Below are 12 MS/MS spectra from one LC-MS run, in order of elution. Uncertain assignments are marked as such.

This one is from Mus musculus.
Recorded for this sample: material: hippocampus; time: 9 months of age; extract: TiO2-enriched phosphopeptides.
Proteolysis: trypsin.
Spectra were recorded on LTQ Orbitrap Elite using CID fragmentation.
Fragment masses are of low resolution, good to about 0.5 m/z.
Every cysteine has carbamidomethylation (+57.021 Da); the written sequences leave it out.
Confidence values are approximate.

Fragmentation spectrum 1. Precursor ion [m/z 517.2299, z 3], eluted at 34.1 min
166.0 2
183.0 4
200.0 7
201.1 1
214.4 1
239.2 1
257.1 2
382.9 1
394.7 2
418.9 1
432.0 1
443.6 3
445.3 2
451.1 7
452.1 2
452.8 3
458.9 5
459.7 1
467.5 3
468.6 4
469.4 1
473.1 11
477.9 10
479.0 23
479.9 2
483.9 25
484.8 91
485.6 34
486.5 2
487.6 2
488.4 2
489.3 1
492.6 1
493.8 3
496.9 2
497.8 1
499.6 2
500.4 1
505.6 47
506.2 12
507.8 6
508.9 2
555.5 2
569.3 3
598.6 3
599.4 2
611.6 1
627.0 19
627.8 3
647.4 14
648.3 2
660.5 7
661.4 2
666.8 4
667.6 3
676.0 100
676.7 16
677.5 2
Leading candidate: AQGPSGQEAES(ph)PRR
How sure: fairly high, 95%
Also possible: none in contention
Mods: phosphorylation on S11 | Stretches of unproven order: A1-Q2, P4-R14
Interpreted peaks: 647.4 is y11^2+, 676.0 is y12^2+, 200.0 is b2, 477.9 is y8-H3PO4^2+, 506.2 is y9-H3PO4^2+, 627.0 is y12-H3PO4^2+, 183.0 is b2-NH3, 484.8 is p-H3PO4^3+

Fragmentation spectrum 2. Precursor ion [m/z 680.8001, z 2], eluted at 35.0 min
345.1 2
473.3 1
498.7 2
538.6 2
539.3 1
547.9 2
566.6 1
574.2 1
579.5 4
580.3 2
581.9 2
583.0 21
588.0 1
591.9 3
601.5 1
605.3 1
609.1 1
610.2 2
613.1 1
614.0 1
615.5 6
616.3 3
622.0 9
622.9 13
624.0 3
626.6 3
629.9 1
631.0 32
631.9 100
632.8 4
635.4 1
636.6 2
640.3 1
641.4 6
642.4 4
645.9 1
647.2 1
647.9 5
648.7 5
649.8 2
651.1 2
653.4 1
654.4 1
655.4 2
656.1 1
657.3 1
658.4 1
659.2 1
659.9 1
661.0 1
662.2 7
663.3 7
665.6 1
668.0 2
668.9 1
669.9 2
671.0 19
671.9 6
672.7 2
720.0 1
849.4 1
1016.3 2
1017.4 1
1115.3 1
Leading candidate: S(ph)VASS(ph)QPAKPTK
How sure: low, 55%
Also possible: S(ph)VAS(ph)SQPAKPTK, very low, 30%; SVAS(ph)S(ph)QPAKPTK, very low, 5%
The fragments leave the site open.
Interpreted peaks (top candidate): 345.1 is y3, 641.4 is y6, 547.9 is y10^2+, 591.9 is b5, 622.0 is b6-H3PO4, 631.9 is p-H3PO4^2+

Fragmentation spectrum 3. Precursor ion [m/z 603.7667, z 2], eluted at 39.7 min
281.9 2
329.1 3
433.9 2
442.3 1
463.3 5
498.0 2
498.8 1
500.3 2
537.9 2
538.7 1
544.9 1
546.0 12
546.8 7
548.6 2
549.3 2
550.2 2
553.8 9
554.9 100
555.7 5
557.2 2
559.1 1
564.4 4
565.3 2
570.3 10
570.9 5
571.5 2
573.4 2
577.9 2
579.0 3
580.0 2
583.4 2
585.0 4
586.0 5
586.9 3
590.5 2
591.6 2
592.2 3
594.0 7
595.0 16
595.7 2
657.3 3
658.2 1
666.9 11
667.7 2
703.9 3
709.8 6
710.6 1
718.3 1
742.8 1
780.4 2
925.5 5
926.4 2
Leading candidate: NS(ph)PGNGSALGPR
How sure: fairly high, 90%
Also possible: none in contention
Mods: phosphorylation on S2 | Stretches of unproven order: P3-N5, G6-L9, G10-R12
Interpreted peaks: 329.1 is y3, 657.3 is y7, 925.5 is y10, 463.3 is y10^2+, 546.8 is y11^2+, 281.9 is b2, 550.2 is b5, 780.4 is b9-H3PO4, 554.9 is p-H3PO4^2+, 595.0 is p-H2O^2+, 658.2 is y7 M+1, 926.4 is y10 M+1

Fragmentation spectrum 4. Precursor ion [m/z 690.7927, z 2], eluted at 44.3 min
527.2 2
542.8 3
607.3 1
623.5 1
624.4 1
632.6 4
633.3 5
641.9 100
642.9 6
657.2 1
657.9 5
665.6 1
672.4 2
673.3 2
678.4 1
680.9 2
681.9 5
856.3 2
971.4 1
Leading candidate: S(ph)ELDTIDSQHR
How sure: high, 98%
Also possible: none in contention
Mods: phosphorylation on S1 | Stretches of unproven order: S1-E2, L3-R11
Interpreted peaks: 542.8 is y9^2+, 971.4 is b9-H3PO4, 641.9 is p-H3PO4^2+, 681.9 is p-H2O^2+

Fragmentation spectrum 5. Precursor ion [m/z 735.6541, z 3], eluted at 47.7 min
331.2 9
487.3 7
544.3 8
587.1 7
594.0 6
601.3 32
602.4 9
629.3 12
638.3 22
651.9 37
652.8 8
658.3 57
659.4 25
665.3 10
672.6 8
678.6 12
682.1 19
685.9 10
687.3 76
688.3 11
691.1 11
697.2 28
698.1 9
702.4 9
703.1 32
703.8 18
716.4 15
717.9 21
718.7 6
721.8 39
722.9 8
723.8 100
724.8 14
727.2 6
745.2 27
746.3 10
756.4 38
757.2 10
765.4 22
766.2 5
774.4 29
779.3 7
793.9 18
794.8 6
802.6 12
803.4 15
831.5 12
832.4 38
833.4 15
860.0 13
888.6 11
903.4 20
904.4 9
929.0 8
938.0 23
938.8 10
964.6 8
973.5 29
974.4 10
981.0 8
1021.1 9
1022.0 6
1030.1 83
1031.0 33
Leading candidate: NHPGSDTS(ph)PEAEASSGGGGVALK
How sure: medium, 65%
Also possible: NHPGS(ph)DTSPEAEASSGGGGVALK, very low, 25%; NHPGSDT(ph)SPEAEASSGGGGVALK, very low, 10%
The fragments leave the site open.
Interpreted peaks (top candidate): 331.2 is y3, 487.3 is y5, 544.3 is y6, 601.3 is y7, 658.3 is y8, 745.2 is y9, 832.4 is y10, 903.4 is y11, 665.3 is y15^2+, 587.1 is b11^2+, 651.9 is b12^2+, 687.3 is b13^2+, 774.4 is b15^2+, 831.5 is b17^2+, 860.0 is b18^2+, 888.6 is b19^2+, 938.0 is b20^2+, 973.5 is b21^2+, 1030.1 is b22^2+, 638.3 is b13-H3PO4^2+, 721.8 is b14-H2O^2+, 765.4 is b15-H2O^2+, 981.0 is b22-H3PO4^2+, 703.1 is p-H3PO4^3+, 602.4 is y7 M+1, 659.4 is y8 M+1, 746.3 is y9 M+1, 833.4 is y10 M+1, 904.4 is y11 M+1

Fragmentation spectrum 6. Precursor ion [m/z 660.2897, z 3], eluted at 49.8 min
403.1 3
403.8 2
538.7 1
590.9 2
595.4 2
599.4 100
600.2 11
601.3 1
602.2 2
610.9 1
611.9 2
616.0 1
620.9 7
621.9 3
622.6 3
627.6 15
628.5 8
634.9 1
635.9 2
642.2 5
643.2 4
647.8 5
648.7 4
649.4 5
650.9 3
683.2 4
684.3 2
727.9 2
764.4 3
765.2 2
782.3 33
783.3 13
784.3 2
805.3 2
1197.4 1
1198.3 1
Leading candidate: SPPDQSAVPNT(ph)PPST(ph)PVK
How sure: low, 60%
Also possible: SPPDQSAVPNT(ph)PPS(ph)TPVK, very low, 30%
The fragments leave the site open.
Interpreted peaks (top candidate): 599.4 is y10^2+, 683.2 is b7, 782.3 is b8, 764.4 is b8-H2O, 783.3 is b8 M+1

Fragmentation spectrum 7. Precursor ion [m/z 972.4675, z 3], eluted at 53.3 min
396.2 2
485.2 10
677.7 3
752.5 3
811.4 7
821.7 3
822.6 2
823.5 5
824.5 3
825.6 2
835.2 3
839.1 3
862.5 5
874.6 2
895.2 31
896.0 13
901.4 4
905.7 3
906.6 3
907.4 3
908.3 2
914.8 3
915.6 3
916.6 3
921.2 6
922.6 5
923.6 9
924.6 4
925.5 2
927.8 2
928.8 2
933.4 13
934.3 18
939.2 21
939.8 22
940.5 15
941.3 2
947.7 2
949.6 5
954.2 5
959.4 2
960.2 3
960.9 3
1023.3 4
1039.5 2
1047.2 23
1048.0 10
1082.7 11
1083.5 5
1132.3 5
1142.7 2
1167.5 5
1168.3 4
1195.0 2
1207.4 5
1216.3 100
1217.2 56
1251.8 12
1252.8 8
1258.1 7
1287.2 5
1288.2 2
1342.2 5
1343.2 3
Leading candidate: AEAAAAPAVAPGPAQPGHVSPTPATTS(ph)PGEK
How sure: low, 55%
Also possible: AEAAAAPAVAPGPAQPGHVS(ph)PTPATTSPGEK, very low, 15%; AEAAAAPAVAPGPAQPGHVSPT(ph)PATTSPGEK, very low, 5%; AEAAAAPAVAPGPAQPGHVSPTPATT(ph)SPGEK, very low, 5%; something unlisted, very low, 20%
The fragments leave the site open.
Interpreted peaks (top candidate): 1047.2 is y21^2+, 1082.7 is y22^2+, 1132.3 is y23^2+, 1216.3 is y25^2+, 1251.8 is y26^2+, 1287.2 is y27^2+, 485.2 is b6, 752.5 is b9, 823.5 is b10, 396.2 is b5-H2O, 959.4 is b12-H2O, 939.8 is p-H3PO4^3+, 824.5 is b10 M+1

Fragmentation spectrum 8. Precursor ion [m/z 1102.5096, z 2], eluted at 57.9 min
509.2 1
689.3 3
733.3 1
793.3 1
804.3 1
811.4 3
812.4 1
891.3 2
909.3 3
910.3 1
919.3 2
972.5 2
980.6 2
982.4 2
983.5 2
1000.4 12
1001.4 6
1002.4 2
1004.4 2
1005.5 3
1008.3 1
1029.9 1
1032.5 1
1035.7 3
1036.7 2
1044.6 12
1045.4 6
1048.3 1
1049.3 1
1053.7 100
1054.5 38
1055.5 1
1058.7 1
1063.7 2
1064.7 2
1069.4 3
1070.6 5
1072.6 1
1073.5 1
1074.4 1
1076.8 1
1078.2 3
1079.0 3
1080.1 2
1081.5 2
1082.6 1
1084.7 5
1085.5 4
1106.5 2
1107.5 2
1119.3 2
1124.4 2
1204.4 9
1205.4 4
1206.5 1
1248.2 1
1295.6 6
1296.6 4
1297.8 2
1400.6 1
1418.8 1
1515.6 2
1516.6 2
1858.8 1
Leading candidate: GREPS(ph)SSQPVVPVDVEDQAK
How sure: low, 40%
Also possible: GREPSS(ph)SQPVVPVDVEDQAK, very low, 25%; GREPSSS(ph)QPVVPVDVEDQAK, very low, 20%
The fragments leave the site open.
Interpreted peaks (top candidate): 689.3 is y6, 804.3 is y7, 1000.4 is y9, 1295.6 is y12, 909.3 is b8, 1204.4 is b11, 1400.6 is b13, 1515.6 is b14, 509.2 is b5-H3PO4, 811.4 is b8-H3PO4, 1106.5 is b11-H3PO4, 1053.7 is p-H3PO4^2+, 812.4 is b8-H3PO4 M+1, 910.3 is b8 M+1, 1001.4 is y9 M+1, 1107.5 is b11-H3PO4 M+1, 1205.4 is b11 M+1, 1296.6 is y12 M+1

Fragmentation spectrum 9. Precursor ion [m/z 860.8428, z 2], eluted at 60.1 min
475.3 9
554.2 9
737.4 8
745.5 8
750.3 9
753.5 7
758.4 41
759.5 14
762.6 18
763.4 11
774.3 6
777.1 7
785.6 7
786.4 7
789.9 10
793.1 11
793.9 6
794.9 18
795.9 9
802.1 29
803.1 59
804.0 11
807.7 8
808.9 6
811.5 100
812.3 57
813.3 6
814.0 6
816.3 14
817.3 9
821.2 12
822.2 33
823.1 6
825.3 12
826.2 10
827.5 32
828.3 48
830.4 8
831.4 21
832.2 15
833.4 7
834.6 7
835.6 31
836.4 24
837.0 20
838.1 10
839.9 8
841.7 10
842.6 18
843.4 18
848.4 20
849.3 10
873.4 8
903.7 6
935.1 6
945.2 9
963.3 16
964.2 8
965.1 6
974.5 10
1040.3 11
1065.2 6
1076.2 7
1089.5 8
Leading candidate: MS(ph)DSMDTDPSVLGASK
How sure: low, 45%
Also possible: MSDS(ph)MDTDPSVLGASK, low, 45%
The fragments leave the site open.
Interpreted peaks (top candidate): 475.3 is y5, 758.4 is y8, 873.4 is y9, 974.5 is y10, 1089.5 is y11, 848.4 is b7, 963.3 is b8, 750.3 is b7-H3PO4, 830.4 is b7-H2O, 945.2 is b8-H2O, 811.5 is p-H3PO4^2+, 759.5 is y8 M+1, 849.3 is b7 M+1, 964.2 is b8 M+1

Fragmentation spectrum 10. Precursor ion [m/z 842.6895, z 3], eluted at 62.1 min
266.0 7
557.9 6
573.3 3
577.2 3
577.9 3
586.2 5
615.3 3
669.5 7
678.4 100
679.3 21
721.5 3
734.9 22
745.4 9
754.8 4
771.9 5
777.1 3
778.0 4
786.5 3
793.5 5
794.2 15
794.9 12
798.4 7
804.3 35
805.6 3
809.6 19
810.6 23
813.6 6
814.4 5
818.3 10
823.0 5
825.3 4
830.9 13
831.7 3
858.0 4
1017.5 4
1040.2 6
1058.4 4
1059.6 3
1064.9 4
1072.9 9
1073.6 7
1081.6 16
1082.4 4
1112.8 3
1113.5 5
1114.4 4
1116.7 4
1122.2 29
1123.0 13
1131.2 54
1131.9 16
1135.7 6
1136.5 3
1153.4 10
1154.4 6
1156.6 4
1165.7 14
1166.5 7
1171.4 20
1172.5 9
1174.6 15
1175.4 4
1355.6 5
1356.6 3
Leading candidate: T(ph)LSQSSESGTLPSGPPGHTMEVSC
How sure: very low, 35%
Also possible: TLS(ph)QSSESGTLPSGPPGHTMEVSC, very low, 20%; TLSQS(ph)SESGTLPSGPPGHTMEVSC, very low, 20%; TLSQSS(ph)ESGTLPSGPPGHTMEVSC, very low, 10%; something unlisted, very low, 15%
The fragments leave the site open.
Interpreted peaks (top candidate): 266.0 is y2, 734.9 is y14^2+, 1116.7 is y22^2+, 1058.4 is b10, 804.3 is b16^2+, 1081.6 is b21^2+, 1131.2 is b22^2+, 1174.6 is b23^2+, 754.8 is b16-H3PO4^2+, 794.9 is b16-H2O^2+, 1122.2 is b22-H2O^2+, 1165.7 is b23-H2O^2+, 678.4 is y13^2+ or b13^2+, 1153.4 is b11-H2O or y11-H2O, 1171.4 is y11 or b11

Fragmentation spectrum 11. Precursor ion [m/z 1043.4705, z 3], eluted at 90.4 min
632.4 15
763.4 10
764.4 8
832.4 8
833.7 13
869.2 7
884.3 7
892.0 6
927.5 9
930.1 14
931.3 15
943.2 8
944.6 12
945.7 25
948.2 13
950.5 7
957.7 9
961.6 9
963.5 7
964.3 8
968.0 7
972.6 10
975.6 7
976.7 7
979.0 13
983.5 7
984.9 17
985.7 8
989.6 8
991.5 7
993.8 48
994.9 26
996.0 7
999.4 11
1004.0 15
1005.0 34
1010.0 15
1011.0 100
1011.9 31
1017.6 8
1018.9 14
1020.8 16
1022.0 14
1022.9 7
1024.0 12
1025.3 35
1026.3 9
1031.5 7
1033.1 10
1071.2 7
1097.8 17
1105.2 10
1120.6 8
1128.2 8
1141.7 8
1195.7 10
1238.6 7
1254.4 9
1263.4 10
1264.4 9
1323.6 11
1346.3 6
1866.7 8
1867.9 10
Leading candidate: S(ph)LSSS(ph)PQAQPPRPAELSDEEVAELFQR
How sure: very low, 30%
Also possible: SLS(ph)SS(ph)PQAQPPRPAELSDEEVAELFQR, very low, 15%; SLSS(ph)S(ph)PQAQPPRPAELSDEEVAELFQR, very low, 15%; S(ph)LSS(ph)SPQAQPPRPAELSDEEVAELFQR, very low, 10%; something unlisted, very low, 30%
The fragments leave the site open.
Interpreted peaks (top candidate): 763.4 is y6, 991.5 is y8, 1120.6 is y9, 993.8 is y17^2+, 1141.7 is y20^2+, 1254.4 is y22^2+, 950.5 is y25^3+, 1005.0 is b18^2+, 1033.1 is y18-H2O^2+, 1020.8 is b19-H3PO4^2+, 1011.0 is p-H3PO4^3+

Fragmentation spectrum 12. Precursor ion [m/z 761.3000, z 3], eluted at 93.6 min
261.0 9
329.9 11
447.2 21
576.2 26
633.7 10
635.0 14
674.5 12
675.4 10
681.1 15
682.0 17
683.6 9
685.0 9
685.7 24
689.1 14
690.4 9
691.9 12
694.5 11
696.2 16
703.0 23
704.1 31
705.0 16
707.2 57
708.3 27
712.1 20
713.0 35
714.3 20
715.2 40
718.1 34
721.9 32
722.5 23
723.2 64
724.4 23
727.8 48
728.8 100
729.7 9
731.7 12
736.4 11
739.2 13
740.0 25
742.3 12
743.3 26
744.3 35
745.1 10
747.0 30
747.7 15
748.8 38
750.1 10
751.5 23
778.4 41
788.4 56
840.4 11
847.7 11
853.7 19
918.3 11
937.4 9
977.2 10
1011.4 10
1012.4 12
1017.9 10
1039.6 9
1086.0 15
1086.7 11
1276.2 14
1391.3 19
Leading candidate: S(ph)PESLSS(ph)PAMEDLAMEWGGK
How sure: low, 40%
Also possible: S(ph)PES(ph)LSSPAMEDLAMEWGGK, very low, 20%; SPES(ph)LSS(ph)PAMEDLAMEWGGK, very low, 15%; S(ph)PESLS(ph)SPAMEDLAMEWGGK, very low, 10%; something unlisted, very low, 15%
The fragments leave the site open.
Interpreted peaks (top candidate): 261.0 is y3, 447.2 is y4, 576.2 is y5, 707.2 is y6, 778.4 is y7, 633.7 is y11^2+, 718.1 is y13^2+, 681.1 is b6, 1276.2 is b11, 1391.3 is b12, 696.2 is b12^2+, 788.4 is b14^2+, 853.7 is b15^2+, 1011.4 is b17^2+, 750.1 is b7-H3PO4, 704.1 is b13-H3PO4^2+, 739.2 is b14-H3PO4^2+, 918.3 is b16^2+ or b9-H3PO4, 728.8 is p-H3PO4^3+, 708.3 is y6 M+1